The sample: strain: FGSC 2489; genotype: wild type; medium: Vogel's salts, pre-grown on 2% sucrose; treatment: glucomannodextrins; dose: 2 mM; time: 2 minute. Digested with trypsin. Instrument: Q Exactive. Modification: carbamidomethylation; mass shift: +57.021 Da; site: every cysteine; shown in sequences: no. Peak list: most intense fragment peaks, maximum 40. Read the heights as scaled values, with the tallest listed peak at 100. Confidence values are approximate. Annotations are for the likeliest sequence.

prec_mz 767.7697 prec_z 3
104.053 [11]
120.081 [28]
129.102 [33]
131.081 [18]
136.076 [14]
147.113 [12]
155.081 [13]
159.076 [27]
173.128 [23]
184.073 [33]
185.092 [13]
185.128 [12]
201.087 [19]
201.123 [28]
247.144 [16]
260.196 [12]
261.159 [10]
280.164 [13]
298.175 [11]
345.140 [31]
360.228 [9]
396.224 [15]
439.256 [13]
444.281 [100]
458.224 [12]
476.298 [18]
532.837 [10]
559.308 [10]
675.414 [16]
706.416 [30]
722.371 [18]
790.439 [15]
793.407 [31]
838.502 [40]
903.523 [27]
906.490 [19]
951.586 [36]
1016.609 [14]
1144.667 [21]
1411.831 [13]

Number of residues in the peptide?
The peptide has 21 residues.

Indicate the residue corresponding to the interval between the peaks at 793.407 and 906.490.
The gap comes to 113.083. The residue that fits is leucine or isoleucine (L/I), residue mass 113.084.

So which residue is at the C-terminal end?
Lysine, K.

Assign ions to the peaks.
imm M = 104.05, y1-H2O = 129.10, imm Y = 136.08, y1 = 147.11, a2 = 173.13, int. PS = 185.09, int. LA = 185.13, int. AE = 201.09, b2 = 201.12, y2 = 260.20, int. PSL-H2O = 280.16, int. PSL = 298.18, int. PILD = 439.26, y4 = 444.28, b9²⁺ = 476.30, b10²⁺ = 532.84, y5 = 559.31, y6 = 722.37, y7 = 793.41, b8 = 838.50, y8 = 906.49, b9 = 951.59

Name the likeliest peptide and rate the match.
TVAKPILDILAEMIAYDPSLK
Confidence in the match: 0.90
Other possibilities: none